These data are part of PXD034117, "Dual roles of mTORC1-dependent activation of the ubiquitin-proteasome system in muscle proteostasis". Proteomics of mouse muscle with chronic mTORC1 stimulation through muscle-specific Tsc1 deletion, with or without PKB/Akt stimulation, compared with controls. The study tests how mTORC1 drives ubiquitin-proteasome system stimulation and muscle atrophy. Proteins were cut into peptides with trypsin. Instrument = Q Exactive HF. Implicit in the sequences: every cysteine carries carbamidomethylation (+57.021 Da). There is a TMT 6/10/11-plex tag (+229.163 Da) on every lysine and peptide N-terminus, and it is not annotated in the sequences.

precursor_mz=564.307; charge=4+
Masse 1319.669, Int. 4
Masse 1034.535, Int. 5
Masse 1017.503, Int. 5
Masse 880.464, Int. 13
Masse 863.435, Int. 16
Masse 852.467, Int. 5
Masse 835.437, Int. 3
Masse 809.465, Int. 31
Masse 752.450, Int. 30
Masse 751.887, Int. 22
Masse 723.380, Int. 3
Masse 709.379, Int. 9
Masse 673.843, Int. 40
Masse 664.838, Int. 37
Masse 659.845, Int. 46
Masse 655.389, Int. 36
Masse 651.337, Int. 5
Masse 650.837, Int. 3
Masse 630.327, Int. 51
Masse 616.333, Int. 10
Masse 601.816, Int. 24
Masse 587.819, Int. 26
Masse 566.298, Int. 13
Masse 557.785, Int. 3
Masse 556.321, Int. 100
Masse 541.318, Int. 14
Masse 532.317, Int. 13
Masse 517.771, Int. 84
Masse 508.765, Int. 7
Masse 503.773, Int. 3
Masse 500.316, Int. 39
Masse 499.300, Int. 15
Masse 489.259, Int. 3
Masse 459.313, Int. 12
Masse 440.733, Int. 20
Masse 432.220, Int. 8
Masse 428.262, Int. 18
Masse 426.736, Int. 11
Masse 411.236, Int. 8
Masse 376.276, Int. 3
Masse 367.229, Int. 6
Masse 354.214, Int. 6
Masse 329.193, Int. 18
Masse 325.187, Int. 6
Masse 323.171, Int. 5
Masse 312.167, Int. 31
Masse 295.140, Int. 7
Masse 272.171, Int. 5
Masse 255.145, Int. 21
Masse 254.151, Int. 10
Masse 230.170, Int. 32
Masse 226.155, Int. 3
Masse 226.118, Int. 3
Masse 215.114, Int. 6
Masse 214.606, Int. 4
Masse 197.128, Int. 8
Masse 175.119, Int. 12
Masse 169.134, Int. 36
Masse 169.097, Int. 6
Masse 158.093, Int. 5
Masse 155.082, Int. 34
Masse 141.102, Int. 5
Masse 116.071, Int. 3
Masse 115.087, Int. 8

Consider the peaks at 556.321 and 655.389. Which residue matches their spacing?
Gap: 99.068 | Match: valine (V) | Residue mass: 99.068

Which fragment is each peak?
[(175.119, "y_1 +R"), (272.171, "y_2 +P"), (329.193, "y_3 +G"), (428.262, "y_4 +V"), (499.300, "y_5 +A"), (556.321, "y_6 +G"), (655.389, "y_7 +V"), (809.465, "y_9 +GP"), (367.229, "b_1 +H"), (880.464, "b_6"), (440.733, "b_6(2+)"), (489.259, "b_7(2+) +P"), (1034.535, "b_8 +G"), (517.771, "b_8(2+)"), (566.298, "b_9(2+) +P"), (601.816, "b_10(2+) +A"), (630.327, "b_11(2+) +G"), (673.843, "b_12(2+) +S"), (723.380, "b_13(2+) +V"), (751.887, "b_14(2+) +G"), (158.093, "y_1-17"), (255.145, "y_2-17"), (312.167, "y_3-17"), (411.236, "y_4-17"), (863.435, "b_6-17"), (432.220, "b_6-17(2+)"), (1017.503, "b_8-17"), (508.765, "b_8-18(2+)"), (557.785, "b_9-17(2+)"), (664.838, "b_12-18(2+)"), (852.467, "a_6"), (141.102, "int. PA-28"), (155.082, "int. PG"), (169.097, "int. PA"), (169.134, "int. PV-28"), (197.128, "int. PV"), (226.118, "int. GPA"), (254.151, "int. VGP"), (323.171, "int. PGPA"), (325.187, "int. PVGA"), (230.170, "cleaved tag")]

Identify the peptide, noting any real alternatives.
HGNRGEPGPAGSVGPVGAVGPR
Probability correct: 0.99
Competing matches: none found

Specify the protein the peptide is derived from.
Collagen alpha-2(I) chain (Col1a2, Q01149), residues 981 to 1002.

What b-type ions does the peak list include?
b1, b6, b7, b8, b9, b10, b11, b12, b13 and b14.

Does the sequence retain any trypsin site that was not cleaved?
missed=1; after R4.

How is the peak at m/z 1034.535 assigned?
Identity of m/z 1034.535: b_8 - the first 8 residues (HGNRGEPG), charge 1+.